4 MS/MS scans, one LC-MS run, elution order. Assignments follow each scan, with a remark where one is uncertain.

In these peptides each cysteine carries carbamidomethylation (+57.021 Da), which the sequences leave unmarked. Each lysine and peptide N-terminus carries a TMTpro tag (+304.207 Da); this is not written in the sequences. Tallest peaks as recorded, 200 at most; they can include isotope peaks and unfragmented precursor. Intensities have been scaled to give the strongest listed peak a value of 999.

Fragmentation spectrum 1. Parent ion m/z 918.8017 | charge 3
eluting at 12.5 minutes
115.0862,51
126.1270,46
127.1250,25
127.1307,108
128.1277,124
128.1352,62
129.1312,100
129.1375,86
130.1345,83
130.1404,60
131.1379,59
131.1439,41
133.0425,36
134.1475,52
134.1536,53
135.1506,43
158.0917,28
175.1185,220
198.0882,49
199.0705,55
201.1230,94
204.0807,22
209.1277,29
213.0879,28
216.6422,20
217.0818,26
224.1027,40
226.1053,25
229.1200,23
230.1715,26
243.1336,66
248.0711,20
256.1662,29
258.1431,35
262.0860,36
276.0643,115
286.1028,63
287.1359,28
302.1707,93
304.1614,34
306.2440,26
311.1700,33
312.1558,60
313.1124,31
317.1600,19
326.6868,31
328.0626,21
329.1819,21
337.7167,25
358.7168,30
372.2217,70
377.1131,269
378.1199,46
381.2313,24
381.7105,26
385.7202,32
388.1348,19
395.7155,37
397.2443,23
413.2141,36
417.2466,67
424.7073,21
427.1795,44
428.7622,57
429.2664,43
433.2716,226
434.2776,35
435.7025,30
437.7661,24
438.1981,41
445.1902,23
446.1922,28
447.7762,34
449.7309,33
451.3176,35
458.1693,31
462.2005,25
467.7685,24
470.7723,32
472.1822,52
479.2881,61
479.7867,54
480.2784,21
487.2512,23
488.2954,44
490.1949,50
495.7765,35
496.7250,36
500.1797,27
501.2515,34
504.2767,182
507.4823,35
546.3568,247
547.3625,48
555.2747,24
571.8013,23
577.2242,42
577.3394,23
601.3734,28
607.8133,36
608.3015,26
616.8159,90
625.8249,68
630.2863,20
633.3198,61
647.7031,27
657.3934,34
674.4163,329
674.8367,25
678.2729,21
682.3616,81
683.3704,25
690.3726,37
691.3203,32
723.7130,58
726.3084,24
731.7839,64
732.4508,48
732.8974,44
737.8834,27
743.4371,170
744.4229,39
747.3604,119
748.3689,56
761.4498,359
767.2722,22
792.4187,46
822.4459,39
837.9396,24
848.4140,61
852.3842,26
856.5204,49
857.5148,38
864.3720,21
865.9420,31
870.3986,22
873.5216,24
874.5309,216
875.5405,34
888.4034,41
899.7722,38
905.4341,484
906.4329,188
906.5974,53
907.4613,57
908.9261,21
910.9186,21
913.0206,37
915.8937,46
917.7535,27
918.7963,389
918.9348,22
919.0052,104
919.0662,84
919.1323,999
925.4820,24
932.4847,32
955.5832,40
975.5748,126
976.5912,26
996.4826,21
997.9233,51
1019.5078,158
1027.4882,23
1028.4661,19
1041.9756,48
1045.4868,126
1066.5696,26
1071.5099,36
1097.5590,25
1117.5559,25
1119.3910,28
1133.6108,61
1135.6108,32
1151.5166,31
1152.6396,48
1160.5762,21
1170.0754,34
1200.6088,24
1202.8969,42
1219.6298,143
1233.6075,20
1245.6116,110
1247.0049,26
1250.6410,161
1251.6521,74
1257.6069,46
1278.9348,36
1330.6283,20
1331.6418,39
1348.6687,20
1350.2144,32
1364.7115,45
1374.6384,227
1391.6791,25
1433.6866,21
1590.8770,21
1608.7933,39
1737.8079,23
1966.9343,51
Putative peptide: QLQSLTCDLESLRGTN[+0.9840]ESLER
Conf.: possible, 50%
Alternatives: QLQSLTCDLESLRGTNESLER with an M+1 precursor (possible, 40%)
The 1 Da shift has two readings: isotope or deamidation.
Fragment annotation (top candidate): parent(3+) at 918.80 | b4 at 761.45 | b3 at 674.42 | int(TCD) at 377.11 | b2 at 546.36 | y12-NH3 at 1374.64 | b1 at 433.27 | y1 at 175.12 | b5 at 874.53 | y4 at 504.28 | b4-H2O at 743.44 | b8 at 1250.64 | y9-NH3 at 1045.49 | b6 at 975.57 | reporter at 128.13 | y11-NH3 at 1245.61 | reporter at 127.13 | reporter at 129.13 | int(SLT) at 302.17 | reporter at 129.14 | reporter at 130.13 | b8+i at 1251.65 | y3 at 417.25 | reporter at 128.14 | y5 at 633.32 | reporter at 130.14 | reporter at 131.14 | reporter at 134.15 | reporter at 134.15 | int(LTCD) at 490.19 | b5-H2O at 856.52 | b2+i at 547.36 | int(TCD)+i at 378.12 | reporter at 126.13 | reporter at 135.15 | reporter at 131.14 | y8-H2O at 888.40 | b4-NH3 at 744.42 | imm(C(cam)) at 133.04 | b1+i at 434.28 | y2 at 304.16 | b5+i at 875.54 | b3-NH3 at 657.39 | int(LQS-H2O) at 311.17 | b7 at 1135.61 | y3(2+) at 209.13 | y1-NH3 at 158.09 | y2-NH3 at 287.14 | y12 at 1391.68 | b17-NH3(2+) at 1117.56 | reporter at 127.13 | int(SLTC) at 462.20 | y4-NH3 at 487.25 | int(DLES) at 445.19 | int(LQS) at 329.18 | b18-H2O(2+) at 1160.58 | b8-NH3 at 1233.61 | y5(2+) at 317.16

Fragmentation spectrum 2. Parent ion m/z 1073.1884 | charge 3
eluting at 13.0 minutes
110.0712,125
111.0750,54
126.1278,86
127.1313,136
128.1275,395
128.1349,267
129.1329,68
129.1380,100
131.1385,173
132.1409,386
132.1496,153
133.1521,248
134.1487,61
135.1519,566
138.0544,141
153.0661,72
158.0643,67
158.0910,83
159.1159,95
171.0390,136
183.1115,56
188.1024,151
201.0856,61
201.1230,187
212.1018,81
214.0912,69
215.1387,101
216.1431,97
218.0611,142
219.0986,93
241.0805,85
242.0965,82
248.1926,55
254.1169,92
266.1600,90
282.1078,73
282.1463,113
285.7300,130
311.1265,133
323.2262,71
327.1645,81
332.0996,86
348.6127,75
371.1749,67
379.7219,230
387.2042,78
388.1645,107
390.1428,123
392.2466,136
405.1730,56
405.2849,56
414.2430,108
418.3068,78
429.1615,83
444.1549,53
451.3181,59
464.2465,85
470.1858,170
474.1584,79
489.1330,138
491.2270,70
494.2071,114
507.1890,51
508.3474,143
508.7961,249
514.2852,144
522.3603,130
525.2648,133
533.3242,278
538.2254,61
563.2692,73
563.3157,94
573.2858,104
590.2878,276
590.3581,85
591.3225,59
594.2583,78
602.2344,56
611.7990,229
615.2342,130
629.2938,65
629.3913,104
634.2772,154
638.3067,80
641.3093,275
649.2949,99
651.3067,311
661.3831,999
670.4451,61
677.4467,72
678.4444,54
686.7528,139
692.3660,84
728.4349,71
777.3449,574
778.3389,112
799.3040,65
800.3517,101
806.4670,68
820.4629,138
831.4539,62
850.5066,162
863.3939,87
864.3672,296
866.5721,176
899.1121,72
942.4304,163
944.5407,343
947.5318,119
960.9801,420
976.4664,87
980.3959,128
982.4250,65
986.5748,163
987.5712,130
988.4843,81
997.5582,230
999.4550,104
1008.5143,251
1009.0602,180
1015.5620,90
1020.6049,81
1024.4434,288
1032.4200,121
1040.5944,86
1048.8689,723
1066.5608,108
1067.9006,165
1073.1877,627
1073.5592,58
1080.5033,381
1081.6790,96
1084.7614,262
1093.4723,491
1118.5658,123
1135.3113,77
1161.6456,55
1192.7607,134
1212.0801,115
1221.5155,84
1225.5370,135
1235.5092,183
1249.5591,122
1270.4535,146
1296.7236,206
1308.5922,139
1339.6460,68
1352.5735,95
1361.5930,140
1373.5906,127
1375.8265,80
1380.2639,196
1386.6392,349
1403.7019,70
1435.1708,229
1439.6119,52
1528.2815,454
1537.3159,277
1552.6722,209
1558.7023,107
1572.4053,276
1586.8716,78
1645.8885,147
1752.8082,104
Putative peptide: LDQPVSAPPSPR[+0.9840]DISMEIDSPENMMR
Conf.: likely, 65%
Alternatives: other (unlikely, 35%)
Fragment annotation: b3 at 661.38 | parent(3+) at 1073.19 | y6 at 777.34 | reporter at 135.15 | y19-NH3(2+) at 1093.47 | reporter at 128.13 | reporter at 132.14 | b6 at 944.54 | int(PPSPR[+0.9840]D) at 651.31 | y7 at 864.37 | b2 at 533.32 | reporter at 128.13 | reporter at 133.15 | b7-H2O at 997.56 | y13 at 1552.67 | b10 at 1296.72 | reporter at 131.14 | reporter at 132.15 | reporter at 127.13 | a7 at 987.57 | int(PPS) at 282.15 | reporter at 129.14 | y11 at 1352.57 | b7 at 1015.56 | reporter at 126.13 | y10 at 1221.52 | int(DSPE) at 429.16 | y1-NH3 at 158.09 | reporter at 129.13 | reporter at 134.15 | y9-NH3(2+) at 538.23 | y12 at 1439.61

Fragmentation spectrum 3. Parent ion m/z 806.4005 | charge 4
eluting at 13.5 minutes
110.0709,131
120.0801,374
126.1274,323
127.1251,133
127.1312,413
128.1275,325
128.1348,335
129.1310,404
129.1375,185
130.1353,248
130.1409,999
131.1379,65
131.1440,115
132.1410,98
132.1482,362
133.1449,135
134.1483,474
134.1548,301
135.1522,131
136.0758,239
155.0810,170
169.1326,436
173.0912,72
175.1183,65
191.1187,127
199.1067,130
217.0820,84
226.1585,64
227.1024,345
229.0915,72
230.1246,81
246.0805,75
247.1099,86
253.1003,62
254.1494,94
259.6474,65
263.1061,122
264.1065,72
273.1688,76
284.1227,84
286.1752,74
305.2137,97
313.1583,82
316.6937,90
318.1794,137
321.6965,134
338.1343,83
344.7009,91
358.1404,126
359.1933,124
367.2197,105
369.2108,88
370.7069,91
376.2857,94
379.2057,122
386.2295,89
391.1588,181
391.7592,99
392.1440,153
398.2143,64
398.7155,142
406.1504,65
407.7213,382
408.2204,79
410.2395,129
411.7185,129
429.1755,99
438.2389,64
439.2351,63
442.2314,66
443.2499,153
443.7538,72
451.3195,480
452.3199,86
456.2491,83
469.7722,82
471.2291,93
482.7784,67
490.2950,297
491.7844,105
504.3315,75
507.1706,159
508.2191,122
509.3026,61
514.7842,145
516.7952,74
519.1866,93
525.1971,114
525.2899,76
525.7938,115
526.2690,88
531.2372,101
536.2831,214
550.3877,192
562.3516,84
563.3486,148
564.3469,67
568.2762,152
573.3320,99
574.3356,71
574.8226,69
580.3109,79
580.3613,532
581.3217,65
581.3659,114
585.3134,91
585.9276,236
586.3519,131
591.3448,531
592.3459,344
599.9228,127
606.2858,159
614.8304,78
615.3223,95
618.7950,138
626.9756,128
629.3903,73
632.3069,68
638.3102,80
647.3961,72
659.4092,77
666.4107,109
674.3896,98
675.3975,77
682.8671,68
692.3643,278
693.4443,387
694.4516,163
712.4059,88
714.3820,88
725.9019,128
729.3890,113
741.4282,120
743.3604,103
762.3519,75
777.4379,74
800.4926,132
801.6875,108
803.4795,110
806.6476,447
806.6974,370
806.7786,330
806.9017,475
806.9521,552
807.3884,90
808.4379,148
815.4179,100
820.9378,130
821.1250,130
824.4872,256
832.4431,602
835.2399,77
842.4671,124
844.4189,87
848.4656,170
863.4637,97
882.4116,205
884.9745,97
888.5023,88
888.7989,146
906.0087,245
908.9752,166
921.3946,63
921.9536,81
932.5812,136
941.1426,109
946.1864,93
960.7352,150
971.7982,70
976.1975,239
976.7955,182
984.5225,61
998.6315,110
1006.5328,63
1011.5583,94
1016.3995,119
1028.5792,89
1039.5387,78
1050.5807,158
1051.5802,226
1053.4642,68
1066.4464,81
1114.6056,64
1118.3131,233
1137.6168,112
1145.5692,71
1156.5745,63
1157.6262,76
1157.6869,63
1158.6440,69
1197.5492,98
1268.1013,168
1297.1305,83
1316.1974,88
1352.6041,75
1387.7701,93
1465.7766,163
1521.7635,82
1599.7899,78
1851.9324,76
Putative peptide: ANTPSGPVEAFDFDEYQPEMLEK
Conf.: probable, 90%
Alternatives: none
Modifications: only the fixed ones
Precursor error: +0.2 ppm
Bond coverage: 10 of 22
Cleavage: one end was not made by the enzyme
Fragment annotation: reporter at 130.14 | b6 at 832.44 | y2 at 580.36 | b3 at 591.34 | y1 at 451.32 | reporter at 134.15 | reporter at 127.13 | reporter at 129.13 | y3 at 693.44 | imm(F) at 120.08 | reporter at 132.15 | b3+i at 592.35 | reporter at 128.13 | reporter at 128.13 | reporter at 126.13 | reporter at 134.15 | b2 at 490.30 | y4 at 824.49 | reporter at 130.14 | imm(Y) at 136.08 | reporter at 129.14 | y19(2+) at 1268.10 | y3+i at 694.45 | int(DFDE) at 507.17 | y6 at 1050.58 | int(FDE) at 392.14 | a3 at 563.35 | reporter at 133.14 | reporter at 127.13 | reporter at 135.15 | int(PEM) at 358.14 | reporter at 131.14 | y6(2+) at 525.79 | y2+i at 581.37 | int(FDFD) at 525.20 | b6-NH3 at 815.42 | b3-H2O at 573.33 | reporter at 132.14 | cleaved tag at 305.21 | int(GPV) at 254.15 | int(PEML) at 471.23 | b8 at 1028.58 | y1+i at 452.32 | y2-H2O at 562.35 | y6-H2O(2+) at 516.80 | b3-H2O+i at 574.34 | a3+i at 564.35 | reporter at 131.14

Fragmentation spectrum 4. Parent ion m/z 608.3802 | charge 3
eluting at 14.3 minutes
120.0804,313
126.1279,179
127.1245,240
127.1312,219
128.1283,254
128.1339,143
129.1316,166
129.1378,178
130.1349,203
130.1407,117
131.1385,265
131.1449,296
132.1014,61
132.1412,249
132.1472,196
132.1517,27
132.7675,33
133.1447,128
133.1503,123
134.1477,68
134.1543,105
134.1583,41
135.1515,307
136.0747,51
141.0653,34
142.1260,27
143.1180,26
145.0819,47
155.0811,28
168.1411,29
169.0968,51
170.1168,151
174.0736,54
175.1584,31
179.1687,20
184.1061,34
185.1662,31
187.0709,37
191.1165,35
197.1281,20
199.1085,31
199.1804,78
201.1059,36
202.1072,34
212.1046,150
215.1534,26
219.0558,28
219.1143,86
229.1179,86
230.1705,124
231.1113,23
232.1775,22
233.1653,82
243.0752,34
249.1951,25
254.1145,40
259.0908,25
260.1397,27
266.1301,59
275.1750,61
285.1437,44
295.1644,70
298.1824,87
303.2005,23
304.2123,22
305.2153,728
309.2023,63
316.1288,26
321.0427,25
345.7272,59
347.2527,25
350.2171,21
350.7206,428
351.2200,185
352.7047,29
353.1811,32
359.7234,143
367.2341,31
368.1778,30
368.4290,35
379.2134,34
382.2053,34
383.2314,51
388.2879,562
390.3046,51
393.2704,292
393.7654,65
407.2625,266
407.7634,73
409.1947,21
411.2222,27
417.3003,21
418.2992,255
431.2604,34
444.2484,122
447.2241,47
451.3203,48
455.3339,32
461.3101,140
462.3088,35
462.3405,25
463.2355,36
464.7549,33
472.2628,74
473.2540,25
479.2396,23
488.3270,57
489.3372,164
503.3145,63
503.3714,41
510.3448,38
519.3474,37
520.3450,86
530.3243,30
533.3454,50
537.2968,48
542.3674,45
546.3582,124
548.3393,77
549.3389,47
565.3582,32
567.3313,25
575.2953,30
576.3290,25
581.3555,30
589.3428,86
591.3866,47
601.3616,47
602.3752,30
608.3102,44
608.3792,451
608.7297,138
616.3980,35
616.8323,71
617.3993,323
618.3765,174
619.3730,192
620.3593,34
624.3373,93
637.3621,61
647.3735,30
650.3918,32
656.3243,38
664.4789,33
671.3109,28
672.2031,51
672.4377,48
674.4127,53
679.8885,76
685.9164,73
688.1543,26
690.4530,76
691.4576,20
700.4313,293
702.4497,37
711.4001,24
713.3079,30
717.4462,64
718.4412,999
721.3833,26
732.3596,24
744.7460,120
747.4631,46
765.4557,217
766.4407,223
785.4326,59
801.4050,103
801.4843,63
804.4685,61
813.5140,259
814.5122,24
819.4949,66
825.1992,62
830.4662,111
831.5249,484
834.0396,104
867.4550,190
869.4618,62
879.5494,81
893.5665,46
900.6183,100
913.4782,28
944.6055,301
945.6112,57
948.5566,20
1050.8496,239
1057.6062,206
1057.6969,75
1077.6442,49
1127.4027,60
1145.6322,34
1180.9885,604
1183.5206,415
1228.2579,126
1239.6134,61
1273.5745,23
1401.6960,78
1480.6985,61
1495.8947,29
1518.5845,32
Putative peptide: LAGATLLIFAN[-17.0265]K
Conf.: likely, 75%
Alternatives: other (unlikely, 25%)
Fragment annotation: b5 at 718.44 | cleaved tag at 305.22 | b6 at 831.52 | parent(3+) at 608.38 | b4 at 617.40 | imm(F) at 120.08 | reporter at 135.15 | b7 at 944.61 | reporter at 131.14 | b5-H2O at 700.43 | reporter at 131.14 | b6-H2O at 813.51 | b1 at 418.30 | reporter at 128.13 | reporter at 132.14 | reporter at 127.12 | y4 at 766.44 | reporter at 127.13 | reporter at 130.13 | reporter at 132.15 | y3 at 619.37 | reporter at 126.13 | reporter at 129.14 | reporter at 129.13 | b2 at 489.34 | reporter at 128.13 | reporter at 133.14 | b3 at 546.36 | reporter at 133.15 | reporter at 130.14 | reporter at 134.15 | y2 at 548.34 | b8 at 1057.70 | reporter at 134.15 | b7+i at 945.61 | a1 at 390.30 | y1 at 451.32 | y2+i at 549.34 | y3-H2O at 601.36 | reporter at 134.16 | parent-H2O(3+) at 602.38 | y2-H2O at 530.32 | reporter at 132.15 | int(FAN[-17.0265]) at 316.13 | b6-H2O+i at 814.51

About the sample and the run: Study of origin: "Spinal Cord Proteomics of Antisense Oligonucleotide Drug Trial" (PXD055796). In terms of species, the sample is from Homo sapiens. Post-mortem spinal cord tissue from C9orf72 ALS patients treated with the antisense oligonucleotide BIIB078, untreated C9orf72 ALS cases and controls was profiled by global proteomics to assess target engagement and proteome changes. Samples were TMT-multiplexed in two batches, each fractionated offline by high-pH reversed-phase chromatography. Conditions of this sample: run type: fraction series; material: spinal cord tissue; extract: high-pH reversed-phase peptide fraction; fraction: 60. Protein cleavage by trypsin. Acquisition: HCD on Orbitrap Astral.